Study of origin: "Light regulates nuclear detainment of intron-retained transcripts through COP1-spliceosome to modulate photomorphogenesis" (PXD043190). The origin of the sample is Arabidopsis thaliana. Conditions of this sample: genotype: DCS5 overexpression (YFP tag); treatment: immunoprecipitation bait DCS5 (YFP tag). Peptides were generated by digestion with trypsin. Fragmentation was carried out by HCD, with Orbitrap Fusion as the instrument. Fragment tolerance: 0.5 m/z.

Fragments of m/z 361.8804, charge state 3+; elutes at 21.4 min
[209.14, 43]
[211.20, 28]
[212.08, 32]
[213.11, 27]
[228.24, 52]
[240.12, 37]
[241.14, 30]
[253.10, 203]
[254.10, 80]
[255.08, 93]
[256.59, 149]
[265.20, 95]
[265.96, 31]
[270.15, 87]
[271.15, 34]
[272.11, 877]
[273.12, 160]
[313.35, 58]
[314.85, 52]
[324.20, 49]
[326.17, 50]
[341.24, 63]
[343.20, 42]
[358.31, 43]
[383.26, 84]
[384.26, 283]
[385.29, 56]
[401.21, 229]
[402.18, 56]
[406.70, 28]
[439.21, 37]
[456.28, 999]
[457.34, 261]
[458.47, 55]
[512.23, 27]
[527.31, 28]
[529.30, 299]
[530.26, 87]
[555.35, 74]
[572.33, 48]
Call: LRADVKEPR
Confidence: very strong
Modifications: none
Formula: C46H82N16O14
Precursor error: -0.2 ppm
Backbone bonds with an ion: 6 of 8
Order not shown by the fragments: L1-R2, P8-R9
Interpreted peaks:
| m/z | ion |
|---|---|
| 272.11 | y(2) +PR |
| 401.21 | y(3) +E |
| 529.30 | y(4) +K |
| 265.20 | y(4)++ |
| 270.15 | b(2) +LR |
| 341.24 | b(3) +A |
| 456.28 | b(4) +D |
| 555.35 | b(5) +V |
| 406.70 | b(7)++ +KE |
| 255.08 | y(2)-NH3 |
| 383.26 | y(3)-H2O |
| 384.26 | y(3)-NH3 |
| 253.10 | b(2)-NH3 |
| 385.29 | y(3)-NH3 M+1 |
| 402.18 | y(3) M+1 |
| 457.34 | b(4) M+1 |
| 530.26 | y(4) M+1 |